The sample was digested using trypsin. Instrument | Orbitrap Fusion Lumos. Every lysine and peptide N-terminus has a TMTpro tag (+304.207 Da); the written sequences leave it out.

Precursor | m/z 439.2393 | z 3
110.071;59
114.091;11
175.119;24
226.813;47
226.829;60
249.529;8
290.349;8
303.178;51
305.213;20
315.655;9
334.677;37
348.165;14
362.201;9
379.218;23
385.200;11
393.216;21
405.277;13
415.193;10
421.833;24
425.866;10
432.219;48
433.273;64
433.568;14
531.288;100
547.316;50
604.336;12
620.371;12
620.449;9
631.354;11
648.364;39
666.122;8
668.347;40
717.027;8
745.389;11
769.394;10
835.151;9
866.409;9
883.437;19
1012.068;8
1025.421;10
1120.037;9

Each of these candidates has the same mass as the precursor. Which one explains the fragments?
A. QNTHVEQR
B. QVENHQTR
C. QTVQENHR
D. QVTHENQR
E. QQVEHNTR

A fits best. Matches among the b and y ions: 13 for A, 3 for B, 3 for C, 4 for D and 3 for E.

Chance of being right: 0.99
Identified fragments: y1 175.119; y2 303.178; y3 432.219; y4 531.288; y5 668.347; y5^2 334.677; y6 769.394; y6^2 385.200; y7 883.437; b1 433.273; b2 547.316; b3 648.364; b4^2 393.216; y3-NH3 415.193; y7-NH3 866.409; a1 405.277; a3 620.371; precursor-NH3^3 433.568; immonium H 110.071; cleaved tag 305.213